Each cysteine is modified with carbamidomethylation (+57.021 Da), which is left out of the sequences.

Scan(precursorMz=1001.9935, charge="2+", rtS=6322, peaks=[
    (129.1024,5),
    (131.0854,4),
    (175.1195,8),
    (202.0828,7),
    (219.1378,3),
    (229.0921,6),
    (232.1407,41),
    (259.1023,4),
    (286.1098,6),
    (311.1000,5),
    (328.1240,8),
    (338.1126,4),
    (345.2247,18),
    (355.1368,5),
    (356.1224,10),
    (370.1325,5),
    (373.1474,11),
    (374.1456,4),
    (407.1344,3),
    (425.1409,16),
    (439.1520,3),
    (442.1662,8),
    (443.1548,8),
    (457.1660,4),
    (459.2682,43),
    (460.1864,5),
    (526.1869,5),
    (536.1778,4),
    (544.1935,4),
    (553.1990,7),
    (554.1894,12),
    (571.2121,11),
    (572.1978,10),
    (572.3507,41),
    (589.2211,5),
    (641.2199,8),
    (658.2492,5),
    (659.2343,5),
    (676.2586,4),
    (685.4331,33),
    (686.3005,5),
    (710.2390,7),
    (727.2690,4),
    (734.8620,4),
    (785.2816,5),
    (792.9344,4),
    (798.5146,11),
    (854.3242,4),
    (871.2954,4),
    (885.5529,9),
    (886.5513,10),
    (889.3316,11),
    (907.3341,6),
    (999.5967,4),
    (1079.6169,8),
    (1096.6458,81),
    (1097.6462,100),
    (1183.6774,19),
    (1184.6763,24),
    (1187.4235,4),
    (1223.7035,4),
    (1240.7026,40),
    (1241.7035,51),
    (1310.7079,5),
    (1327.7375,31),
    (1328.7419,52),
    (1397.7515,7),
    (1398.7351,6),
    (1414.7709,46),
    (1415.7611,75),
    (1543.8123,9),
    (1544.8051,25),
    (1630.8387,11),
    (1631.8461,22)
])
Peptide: SGGGNSESSGSPNSLLLNIGR [confident]
Modifications: none; Molecular formula: C80H135N27O33; Mass error: +0.4 ppm; Share of listed intensity explained: 69%; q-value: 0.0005; Protein match: Prohibitin-1 (PHB1, P40961); Observed mass: 2001.972 Da; Order not fixed by the main ion series: S1-G3
Assigned peaks: 175.1195 y1, 232.1407 y2, 345.2247 y3, 459.2682 y4, 572.3507 y5, 685.4331 y6, 798.5146 y7, 885.5529 y8, 999.5967 y9, 1096.6458 y10, 1183.6774 y11, 1240.7026 y12, 1327.7375 y13, 1414.7709 y14, 1543.8123 y15, 1630.8387 y16, 202.0828 b3, 259.1023 b4, 373.1474 b5, 589.2211 b7, 676.2586 b8, 907.3341 b11, 1079.6169 y10-NH3, 1310.7079 y13-NH3, 1397.7515 y14-NH3, 355.1368 b5-H2O, 356.1224 b5-NH3, 442.1662 b6-H2O, 443.1548 b6-NH3, 571.2121 b7-H2O, 572.1978 b7-NH3, 658.2492 b8-H2O, 659.2343 b8-NH3, 889.3316 b11-H2O, 229.0921 internal GGN, 886.5513 y8 13C, 1097.6462 y10 13C, 1184.6763 y11 13C, 1241.7035 y12 13C

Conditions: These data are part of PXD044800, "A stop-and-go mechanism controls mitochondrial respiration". Organism: Saccharomyces cerevisiae. The sample: material: mitochondria. The sample was digested using trypsin. Instrument for these spectra: Orbitrap Exploris 480.